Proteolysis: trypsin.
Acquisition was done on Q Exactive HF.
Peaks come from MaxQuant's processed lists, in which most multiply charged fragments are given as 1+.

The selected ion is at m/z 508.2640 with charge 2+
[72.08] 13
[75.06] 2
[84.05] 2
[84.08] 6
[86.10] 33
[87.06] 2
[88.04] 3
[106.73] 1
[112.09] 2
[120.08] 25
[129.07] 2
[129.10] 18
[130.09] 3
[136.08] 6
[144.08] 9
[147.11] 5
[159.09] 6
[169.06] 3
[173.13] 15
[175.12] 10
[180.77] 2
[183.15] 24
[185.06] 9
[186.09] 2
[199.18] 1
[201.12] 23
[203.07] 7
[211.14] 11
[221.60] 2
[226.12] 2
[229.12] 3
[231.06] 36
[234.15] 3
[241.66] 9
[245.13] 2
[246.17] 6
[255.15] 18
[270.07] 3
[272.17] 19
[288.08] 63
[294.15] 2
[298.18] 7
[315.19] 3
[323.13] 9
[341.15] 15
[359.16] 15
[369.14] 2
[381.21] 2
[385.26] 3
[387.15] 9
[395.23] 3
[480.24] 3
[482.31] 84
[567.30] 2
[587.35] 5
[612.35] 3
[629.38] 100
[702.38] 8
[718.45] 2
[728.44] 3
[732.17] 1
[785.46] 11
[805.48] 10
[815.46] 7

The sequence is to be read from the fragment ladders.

Precursor m/z 508.2640, charge 2+, neutral mass 1014.513 Da.

We read the y series from the C-terminus, starting from water plus a proton (19.018):
y1 175.12: +156.10 = R
y2 272.17: +97.05 = P
y3 385.26: +113.09 = L/I
y4 482.31: +97.05 = P
y5 629.38: +147.07 = F
y6 728.44: +99.06 = V
y7 785.46: +57.02 = G
Going from the last y ion to the whole peptide (MH+): 230.06 = maybe D + D

b series | from N-terminus | start H+ (1.007):
b2 231.06: +230.05 = maybe D + D
b3 288.08: +57.02 = G
b4 387.15: +99.07 = V

These singly charged ions give only part of the sequence: [230.05]GVFPLPR. L = Leu or Ile.

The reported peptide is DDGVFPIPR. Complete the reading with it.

Gap 230.05 -> DD (230.054)
Total: 1014.513 Da calculated, 1014.513 Da from the precursor.

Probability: 99%
Fragment ions: 72.08 = imm. V, 86.10 = imm. L/I, 88.04 = a1+, 112.09 = imm. R-NH3, 120.08 = imm. F, 175.12 = y1+, 183.15 = internal-PI-CO, 203.07 = a2+, 211.14 = internal-PI, 231.06 = b2+, 241.66 = y4++, 245.13 = internal-FP, 255.15 = y2-NH3+, 270.07 = b3-H2O+, 272.17 = y2+, 288.08 = b3+, 315.19 = y5++, 359.16 = a4+, 369.14 = b4-H2O+, 385.26 = y3+, 387.15 = b4+, 482.31 = y4+, 612.35 = y5-NH3+, 629.38 = y5+, 728.44 = y6+, 785.46 = y7+